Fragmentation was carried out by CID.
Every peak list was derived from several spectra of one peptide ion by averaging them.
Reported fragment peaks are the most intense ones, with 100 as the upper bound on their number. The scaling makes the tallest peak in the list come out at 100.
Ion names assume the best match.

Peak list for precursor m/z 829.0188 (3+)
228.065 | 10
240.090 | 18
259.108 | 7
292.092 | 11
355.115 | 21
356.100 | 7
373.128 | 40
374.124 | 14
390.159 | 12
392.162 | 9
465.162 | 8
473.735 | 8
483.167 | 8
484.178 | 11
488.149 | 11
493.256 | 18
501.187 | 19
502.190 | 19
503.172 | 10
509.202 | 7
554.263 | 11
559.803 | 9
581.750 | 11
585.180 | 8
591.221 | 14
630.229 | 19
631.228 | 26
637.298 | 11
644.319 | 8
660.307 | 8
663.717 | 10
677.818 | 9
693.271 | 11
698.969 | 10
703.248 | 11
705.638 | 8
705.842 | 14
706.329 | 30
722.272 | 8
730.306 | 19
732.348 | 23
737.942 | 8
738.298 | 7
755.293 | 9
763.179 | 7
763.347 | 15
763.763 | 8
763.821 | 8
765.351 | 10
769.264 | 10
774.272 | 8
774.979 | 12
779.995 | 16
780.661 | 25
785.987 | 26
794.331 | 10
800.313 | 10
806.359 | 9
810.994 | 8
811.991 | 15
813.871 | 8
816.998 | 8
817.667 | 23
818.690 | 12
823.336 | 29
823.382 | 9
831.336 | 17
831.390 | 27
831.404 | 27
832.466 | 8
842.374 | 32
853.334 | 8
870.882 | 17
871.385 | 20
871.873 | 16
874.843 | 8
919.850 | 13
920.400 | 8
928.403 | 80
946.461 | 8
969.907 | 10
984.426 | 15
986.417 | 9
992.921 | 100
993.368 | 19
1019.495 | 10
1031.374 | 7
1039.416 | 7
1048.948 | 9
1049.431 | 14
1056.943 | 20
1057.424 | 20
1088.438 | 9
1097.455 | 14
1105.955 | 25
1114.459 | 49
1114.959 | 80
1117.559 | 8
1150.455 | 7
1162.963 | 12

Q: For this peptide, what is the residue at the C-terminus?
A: Lysine, symbol K.

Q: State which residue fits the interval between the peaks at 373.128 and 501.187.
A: A gap of 128.059 fits glutamine (Q), residue mass 128.059.

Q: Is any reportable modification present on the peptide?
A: Yes, the peptide is modified: acetylation on the N-terminus, deamidation on N6 and deamidation on N10.

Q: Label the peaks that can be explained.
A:
b(2)-H2O	240.090
b(3)-H2O	355.115
b(3)-NH3	356.100
b(3)	373.128
y(8) 2+	473.735
b(4)-H2O	483.167
b(4)-NH3	484.178
b(4)	501.187
b(5)	630.229
y(13) 2+	705.842
y(6)	732.348
y(14) 2+	763.347
y(22) 3+	785.987
y(15) 2+	813.871
prec-NH3 3+	823.336
y(7)	831.404
y(16) 2+	842.374
y(17) 2+	870.882
y(17) 2+ isotope	871.385
y(17) 2+ 2nd isotope	871.873
y(18) 2+	928.403
y(8)	946.461
y(19)-NH3 2+	984.426
y(19) 2+	992.921
b(20) 2+	1056.943
y(21)-NH3 2+	1105.955
y(21) 2+	1114.459
y(21) 2+ isotope	1114.959

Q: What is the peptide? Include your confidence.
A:
1. (ac)-SQDQEN(deam)GGTN(deam)GQHAADVMEVEPK, probability 85%
2. (ac)-SQDQEN(deam)GGTNGQ(deam)HAADVMEVEPK, probability 15%